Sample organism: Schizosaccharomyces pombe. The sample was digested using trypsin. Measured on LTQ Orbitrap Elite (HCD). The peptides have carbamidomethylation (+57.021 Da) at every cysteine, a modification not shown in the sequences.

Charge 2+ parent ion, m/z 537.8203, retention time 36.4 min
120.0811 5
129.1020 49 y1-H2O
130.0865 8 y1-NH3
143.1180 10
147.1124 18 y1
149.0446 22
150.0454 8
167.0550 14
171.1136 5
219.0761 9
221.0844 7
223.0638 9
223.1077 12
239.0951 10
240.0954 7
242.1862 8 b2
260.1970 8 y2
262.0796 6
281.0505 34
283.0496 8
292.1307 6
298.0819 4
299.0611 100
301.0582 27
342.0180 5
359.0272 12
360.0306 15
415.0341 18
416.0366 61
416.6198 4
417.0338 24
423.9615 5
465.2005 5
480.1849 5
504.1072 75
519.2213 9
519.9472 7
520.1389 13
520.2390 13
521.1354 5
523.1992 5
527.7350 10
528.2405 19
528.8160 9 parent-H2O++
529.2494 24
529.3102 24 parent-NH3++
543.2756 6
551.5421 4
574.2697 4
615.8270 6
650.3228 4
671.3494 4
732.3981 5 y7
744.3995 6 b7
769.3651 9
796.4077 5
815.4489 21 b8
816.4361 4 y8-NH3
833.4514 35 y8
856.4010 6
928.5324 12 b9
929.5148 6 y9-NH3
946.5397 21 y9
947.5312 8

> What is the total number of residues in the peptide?
10 amino acid residues.

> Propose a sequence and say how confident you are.
KLTCAAVAIK (confidence 99%)

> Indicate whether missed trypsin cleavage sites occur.
Number missed: 1, directly after K1.